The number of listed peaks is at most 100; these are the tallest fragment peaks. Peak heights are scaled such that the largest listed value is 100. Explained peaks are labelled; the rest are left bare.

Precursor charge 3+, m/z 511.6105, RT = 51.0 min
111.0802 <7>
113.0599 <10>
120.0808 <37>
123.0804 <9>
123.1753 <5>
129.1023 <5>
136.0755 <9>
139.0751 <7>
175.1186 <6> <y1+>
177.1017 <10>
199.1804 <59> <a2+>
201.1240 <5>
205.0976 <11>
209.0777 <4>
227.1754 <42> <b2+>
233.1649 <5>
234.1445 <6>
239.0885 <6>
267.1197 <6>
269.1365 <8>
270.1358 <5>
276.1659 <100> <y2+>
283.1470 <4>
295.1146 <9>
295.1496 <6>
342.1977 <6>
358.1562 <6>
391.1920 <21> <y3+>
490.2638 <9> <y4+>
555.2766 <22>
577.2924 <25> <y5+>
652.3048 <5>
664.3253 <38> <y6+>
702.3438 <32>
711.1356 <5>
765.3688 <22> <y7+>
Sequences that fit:
  ILILDEATSSVDTR | very high, 99%
Mods: none
Chemical formula: C65H113N17O25
Monoisotopic mass: 1531.8094 Da
Mass error: +0.2 ppm
Residues whose order the peaks leave open: I3-A7

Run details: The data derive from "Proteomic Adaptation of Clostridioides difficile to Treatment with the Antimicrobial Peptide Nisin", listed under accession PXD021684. Species: Clostridioides difficile 630. Sample conditions: strain: 630Δerm; genotype: wild type; material: cells; medium: brain heart infusion; treatment: none (control, before nisin); time: 0 min; extract: membrane fraction; method: Q Exactive, top10 DDA. Digestion: trypsin. Fragmented by HCD.